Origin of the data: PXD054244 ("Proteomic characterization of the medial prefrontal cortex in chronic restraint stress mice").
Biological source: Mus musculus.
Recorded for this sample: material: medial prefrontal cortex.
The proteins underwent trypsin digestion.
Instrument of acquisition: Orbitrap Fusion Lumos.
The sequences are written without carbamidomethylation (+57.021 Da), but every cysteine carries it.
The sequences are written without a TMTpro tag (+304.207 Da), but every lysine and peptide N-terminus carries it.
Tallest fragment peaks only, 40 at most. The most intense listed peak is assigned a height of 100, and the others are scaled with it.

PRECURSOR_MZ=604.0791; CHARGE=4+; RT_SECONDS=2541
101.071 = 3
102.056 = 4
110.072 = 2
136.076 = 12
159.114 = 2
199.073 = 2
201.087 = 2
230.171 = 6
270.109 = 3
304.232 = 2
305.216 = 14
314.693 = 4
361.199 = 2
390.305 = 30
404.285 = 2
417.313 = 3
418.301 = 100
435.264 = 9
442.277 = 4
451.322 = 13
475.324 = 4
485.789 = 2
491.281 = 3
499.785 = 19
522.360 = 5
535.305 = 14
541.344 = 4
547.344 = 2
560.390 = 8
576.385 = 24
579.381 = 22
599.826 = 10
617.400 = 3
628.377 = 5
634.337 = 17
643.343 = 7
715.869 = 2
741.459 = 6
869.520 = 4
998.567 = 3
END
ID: HVSIQEAESYAESVGAK, 99%
PTMs: only the fixed ones; Calculated mass: 2412.2782 Da; Matched intensity: 49%; Bonds covered: 12 of 16; Source protein: Ras-related protein Rab-21 (Rab21, P35282); Residues: 139-155
Ions assigned:
- imm. Q, 101.071
- imm. E, 102.056
- imm. H, 110.072
- imm. Y, 136.076
- EA internal, 201.087
- tag ion, 305.216
- b3++, 314.693
- b5++, 435.264
- b1, 442.277
- y1, 451.322
- b6++, 499.785
- y2, 522.360
- b7++, 535.305
- b2, 541.344
- y3, 579.381
- b8++, 599.826
- b3, 628.377
- b9-H2O++, 634.337
- b9++, 643.343
- b10-H2O++, 715.869
- b4, 741.459
- b5, 869.520
- b6, 998.567